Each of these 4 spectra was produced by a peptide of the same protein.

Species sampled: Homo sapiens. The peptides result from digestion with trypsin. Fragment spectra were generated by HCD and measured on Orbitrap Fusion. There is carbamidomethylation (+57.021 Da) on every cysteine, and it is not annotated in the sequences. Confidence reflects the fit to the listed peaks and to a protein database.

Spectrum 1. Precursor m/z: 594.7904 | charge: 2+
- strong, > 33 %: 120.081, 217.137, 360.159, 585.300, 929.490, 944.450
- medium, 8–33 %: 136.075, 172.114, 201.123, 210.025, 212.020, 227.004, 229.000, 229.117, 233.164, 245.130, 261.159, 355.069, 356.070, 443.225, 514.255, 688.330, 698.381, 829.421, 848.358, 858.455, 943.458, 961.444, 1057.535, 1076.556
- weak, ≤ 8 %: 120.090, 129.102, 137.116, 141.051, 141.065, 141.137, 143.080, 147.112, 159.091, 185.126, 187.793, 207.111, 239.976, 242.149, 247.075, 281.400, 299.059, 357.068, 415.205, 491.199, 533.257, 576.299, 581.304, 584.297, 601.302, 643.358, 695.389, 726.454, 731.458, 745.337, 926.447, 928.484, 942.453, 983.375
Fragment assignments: 185.126 [y1]; 242.149 [y2]; 443.225 [y4]; 514.255 [y5]; 585.300 [y6]; 698.381 [y7]; 829.421 [y8]; 944.450 [y9]; 1057.535 [y10]; 245.130 [b2]; 360.159 [b3]; 491.199 [b4]; 926.447 [y9-H2O]; 217.137 [a2]; 143.080 [int(AA)]; 201.123 [int(ID-CO)]; 229.117 [int(ID)]; 247.075 [int(DM)]
Proposed sequence: MIDMLAANSGR[Label:13C(6)15N(4)]
Confidence: confident

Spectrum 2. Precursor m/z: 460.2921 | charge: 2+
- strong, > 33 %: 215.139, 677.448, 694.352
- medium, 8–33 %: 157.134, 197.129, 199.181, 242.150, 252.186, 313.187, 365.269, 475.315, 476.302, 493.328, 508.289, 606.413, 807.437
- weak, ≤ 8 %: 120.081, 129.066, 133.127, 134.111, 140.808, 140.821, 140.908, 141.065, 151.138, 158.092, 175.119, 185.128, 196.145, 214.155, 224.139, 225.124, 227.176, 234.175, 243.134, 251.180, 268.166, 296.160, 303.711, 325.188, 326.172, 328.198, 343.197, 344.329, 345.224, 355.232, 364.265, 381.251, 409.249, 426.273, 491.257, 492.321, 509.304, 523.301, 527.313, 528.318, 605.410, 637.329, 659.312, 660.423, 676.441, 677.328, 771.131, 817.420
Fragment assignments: 151.138 [y1]; 252.186 [y2]; 365.269 [y3]; 493.328 [y4]; 606.413 [y5]; 303.711 [y5 2+]; 677.448 [y6]; 243.134 [b2]; 133.127 [y1-H2O]; 134.111 [y1-NH3]; 234.175 [y2-H2O]; 475.315 [y4-H2O]; 476.302 [y4-NH3]; 660.423 [y6-NH3]; 225.124 [b2-H2O]; 296.160 [b3-H2O]; 409.249 [b4-H2O]; 215.139 [a2]; 313.187 [int(ALQ)]; 325.188 [int(QIT-H2O)]; 343.197 [int(QIT)]; 355.232 [int(LQI)]; 426.273 [int(LALQ)]
Proposed sequence: ELALQITK[Label:2H(4)]
Confidence: confident

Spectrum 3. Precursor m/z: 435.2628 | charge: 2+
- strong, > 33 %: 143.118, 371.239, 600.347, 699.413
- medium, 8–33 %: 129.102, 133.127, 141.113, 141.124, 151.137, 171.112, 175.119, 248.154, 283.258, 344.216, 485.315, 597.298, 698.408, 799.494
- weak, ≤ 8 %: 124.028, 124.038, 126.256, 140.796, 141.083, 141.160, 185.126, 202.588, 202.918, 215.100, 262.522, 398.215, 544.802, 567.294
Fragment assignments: 151.137 [y1]; 283.258 [y2]; 485.315 [y4]; 600.347 [y5]; 699.413 [y6]; 171.112 [b2]; 133.127 [y1-H2O]; 143.118 [a2]; 215.100 [int(VD)]; 248.154 [int(DK[Label:2H(4)])]
Proposed sequence: AVVDSDK[Label:2H(4)]K[Label:2H(4)]
Confidence: confident

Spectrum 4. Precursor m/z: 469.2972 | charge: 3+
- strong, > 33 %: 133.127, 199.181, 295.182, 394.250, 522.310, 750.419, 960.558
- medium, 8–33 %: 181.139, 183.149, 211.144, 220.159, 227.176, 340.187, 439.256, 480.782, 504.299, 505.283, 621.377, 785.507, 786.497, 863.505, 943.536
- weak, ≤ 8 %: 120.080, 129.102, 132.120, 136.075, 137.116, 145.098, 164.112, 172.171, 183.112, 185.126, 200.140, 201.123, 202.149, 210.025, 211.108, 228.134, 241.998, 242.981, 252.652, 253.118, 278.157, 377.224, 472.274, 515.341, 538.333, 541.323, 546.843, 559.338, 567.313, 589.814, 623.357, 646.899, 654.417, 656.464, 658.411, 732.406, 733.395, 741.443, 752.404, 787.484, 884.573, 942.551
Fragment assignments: 181.139 [y1]; 295.182 [y3]; 394.250 [y4]; 522.310 [y5]; 621.377 [y6]; 750.419 [y7]; 863.505 [y8]; 960.558 [y9]; 480.782 [y9 2+]; 546.843 [y10 2+]; 646.899 [y12 2+]; 227.176 [b2]; 656.464 [b6]; 785.507 [b7]; 884.573 [b8]; 164.112 [y1-NH3]; 278.157 [y3-NH3]; 377.224 [y4-NH3]; 505.283 [y5-NH3]; 732.406 [y7-H2O]; 733.395 [y7-NH3]; 942.551 [y9-H2O]; 943.536 [y9-NH3]; 472.274 [y9-NH3 2+]; 538.333 [y10-NH3 2+]; 199.181 [a2]; 183.112 [int(LS-H2O)]; 183.149 [int(PI-CO)]; 200.140 [int(VQ-CO)]; 201.123 [int(LS)]; 202.149 [int(SK[Label:2H(4)]-H2O)]; 211.144 [int(PI)]; 220.159 [int(SK[Label:2H(4)])]; 228.134 [int(VQ)]; 340.187 [int(PIE)]; 439.256 [int(PIEV)]; 567.313 [int(PIEVQ)]
Proposed sequence: ILSK[Label:2H(4)]PIEVQVGGR[Label:13C(6)]
Confidence: confident

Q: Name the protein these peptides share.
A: Probable ATP-dependent RNA helicase DDX46 (DDX46, Q7L014).

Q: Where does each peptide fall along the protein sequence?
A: AVVDSDKK (273-280), ELALQITK (456-463), MIDMLAANSGR (506-516), ILSKPIEVQVGGR (574-586).

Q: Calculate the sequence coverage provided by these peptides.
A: 40 of 1031 residues, which is 4%.